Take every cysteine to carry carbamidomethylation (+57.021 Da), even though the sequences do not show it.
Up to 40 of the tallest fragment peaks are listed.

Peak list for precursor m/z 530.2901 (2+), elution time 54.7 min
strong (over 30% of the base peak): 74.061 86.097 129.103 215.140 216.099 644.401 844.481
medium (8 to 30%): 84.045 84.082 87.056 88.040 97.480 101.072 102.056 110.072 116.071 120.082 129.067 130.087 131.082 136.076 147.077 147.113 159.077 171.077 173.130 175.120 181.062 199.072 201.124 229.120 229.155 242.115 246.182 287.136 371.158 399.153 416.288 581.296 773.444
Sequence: TNAEIDGLVK
Posterior probability: 99%
Alternative assignments: none
Elemental formula: C45H78N12O17; Calculated mass: 1058.5608 Da; Share of listed intensity explained: 69%; Cleavages seen: 6 of 9; Measured neutral mass: 1058.566 Da; Stretches of unproven order: T1-N2, I5-D6, G7-L8
Peak labels:
m/z 147.113: y1
m/z 246.182: y2
m/z 416.288: y4
m/z 644.401: y6
m/z 773.444: y7
m/z 844.481: y8
m/z 216.099: b2
m/z 287.136: b3
m/z 129.103: y1-H2O
m/z 130.087: y1-NH3
m/z 229.155: y2-NH3
m/z 199.072: b2-NH3
m/z 399.153: b4-NH3
m/z 74.061: a1
m/z 201.124: ID-CO internal
m/z 229.120: ID internal
m/z 84.045: imm E-H2O
m/z 84.082: imm K-NH3
m/z 86.097: imm L/I
m/z 87.056: imm N
m/z 88.040: imm D
m/z 102.056: imm E

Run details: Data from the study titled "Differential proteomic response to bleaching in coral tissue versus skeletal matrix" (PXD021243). The digest was prepared with trypsin. Instrument: Q Exactive (fragmentation by HCD).